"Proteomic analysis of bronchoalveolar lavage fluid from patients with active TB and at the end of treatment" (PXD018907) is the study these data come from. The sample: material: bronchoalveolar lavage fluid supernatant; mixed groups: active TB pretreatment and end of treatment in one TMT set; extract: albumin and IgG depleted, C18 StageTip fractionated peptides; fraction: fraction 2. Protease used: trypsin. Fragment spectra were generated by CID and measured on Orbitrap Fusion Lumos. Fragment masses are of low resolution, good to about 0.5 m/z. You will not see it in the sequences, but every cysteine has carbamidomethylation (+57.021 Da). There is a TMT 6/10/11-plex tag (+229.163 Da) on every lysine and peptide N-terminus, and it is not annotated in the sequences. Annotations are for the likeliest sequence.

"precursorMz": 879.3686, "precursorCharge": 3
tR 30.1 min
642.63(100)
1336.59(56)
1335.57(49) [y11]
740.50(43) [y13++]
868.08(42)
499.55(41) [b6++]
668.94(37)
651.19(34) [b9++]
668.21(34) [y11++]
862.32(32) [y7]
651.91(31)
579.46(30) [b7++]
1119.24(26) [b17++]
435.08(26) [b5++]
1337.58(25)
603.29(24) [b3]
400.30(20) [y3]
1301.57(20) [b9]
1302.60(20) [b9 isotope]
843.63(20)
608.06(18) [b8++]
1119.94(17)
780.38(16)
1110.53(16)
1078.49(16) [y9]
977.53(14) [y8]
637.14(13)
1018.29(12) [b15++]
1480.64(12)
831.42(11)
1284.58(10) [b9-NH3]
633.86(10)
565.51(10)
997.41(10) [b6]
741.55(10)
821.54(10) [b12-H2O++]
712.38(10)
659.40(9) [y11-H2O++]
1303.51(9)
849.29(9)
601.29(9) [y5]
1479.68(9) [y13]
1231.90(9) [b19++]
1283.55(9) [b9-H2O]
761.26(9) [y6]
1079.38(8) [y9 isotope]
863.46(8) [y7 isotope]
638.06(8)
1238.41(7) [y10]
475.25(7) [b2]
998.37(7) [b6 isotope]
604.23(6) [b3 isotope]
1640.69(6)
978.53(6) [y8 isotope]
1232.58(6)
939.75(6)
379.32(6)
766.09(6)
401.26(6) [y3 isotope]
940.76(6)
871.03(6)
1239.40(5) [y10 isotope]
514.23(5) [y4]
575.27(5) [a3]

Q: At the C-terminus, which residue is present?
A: Arginine (R).

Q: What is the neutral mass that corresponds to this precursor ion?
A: 2635.084 Da [(m/z − 1.00728) × 3].

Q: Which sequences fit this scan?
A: NMQHQECGSPCTDTCSNPQR, 0.99

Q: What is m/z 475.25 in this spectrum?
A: The annotation at m/z 475.25 is b2, which stands for the first 2 residues (NM), charge 1+.

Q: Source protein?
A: Mucin-5B (MUC5B, Q9HC84), residues 332 to 351.

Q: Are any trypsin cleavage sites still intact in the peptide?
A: None were missed.

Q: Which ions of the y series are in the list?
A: y3, y4, y5, y6, y7, y8, y9, y10, y11 and y13.